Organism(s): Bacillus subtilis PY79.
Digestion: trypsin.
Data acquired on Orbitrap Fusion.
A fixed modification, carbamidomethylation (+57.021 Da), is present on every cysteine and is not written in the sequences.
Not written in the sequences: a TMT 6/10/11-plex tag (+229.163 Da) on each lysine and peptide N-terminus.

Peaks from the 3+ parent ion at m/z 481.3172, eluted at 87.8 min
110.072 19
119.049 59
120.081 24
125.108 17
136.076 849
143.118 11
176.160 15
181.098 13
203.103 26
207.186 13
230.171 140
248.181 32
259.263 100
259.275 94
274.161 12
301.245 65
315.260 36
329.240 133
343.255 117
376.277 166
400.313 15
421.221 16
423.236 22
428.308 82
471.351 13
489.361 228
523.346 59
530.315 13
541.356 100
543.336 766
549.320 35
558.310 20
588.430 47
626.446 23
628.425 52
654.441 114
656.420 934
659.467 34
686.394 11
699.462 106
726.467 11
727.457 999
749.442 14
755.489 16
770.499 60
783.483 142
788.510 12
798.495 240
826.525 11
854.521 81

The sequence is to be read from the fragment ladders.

The uncharged mass of the precursor at m/z 481.3172 (3+) is 1440.930 Da.

y ladder from the C-terminus, baseline water + proton = 19.018:
y1 376.277: +357.259 = K(+229.16)
y2 489.361: +113.084 = L/I
y3 588.430: +99.069 = V
y4 659.467: +71.037 = A
y5 788.510: +129.043 = E
From the last y ion up to MH+: 653.43 = a gap of unknown composition

The b series is read from the N-terminus and starts from a proton (1.007):
b1 343.255: +342.248 = L/I with the terminal +229.16
b3 541.356: +198.101 = possibly P + T (order not shown)
b4 654.441: +113.085 = L/I
b5 783.483: +129.042 = E
b6 854.521: +71.038 = A
MH+ - H2O - last b ion: 569.41 = a gap of unknown composition

What the steps support is L<gap 198.101>LEAVLK; they leave the rest open. Leu and Ile weigh the same, so both are written L.

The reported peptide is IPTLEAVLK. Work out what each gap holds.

198.101 Da is PT, whose residues add up to 198.100.
The peptide's calculated mass is 1440.932 Da.

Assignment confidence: very strong, 99%
Identified fragments:
- 376.277: y1+
- 489.361: y2+
- 588.430: y3+
- 659.467: y4+
- 788.510: y5+
- 343.255: b1+
- 541.356: b3+
- 654.441: b4+
- 783.483: b5+
- 854.521: b6+
- 471.351: y2-H2O+
- 770.499: y5-H2O+
- 523.346: b3-H2O+
- 315.260: a1+
- 626.446: a4+
- 755.489: a5+
- 826.525: a6+
- 230.171: cleaved tag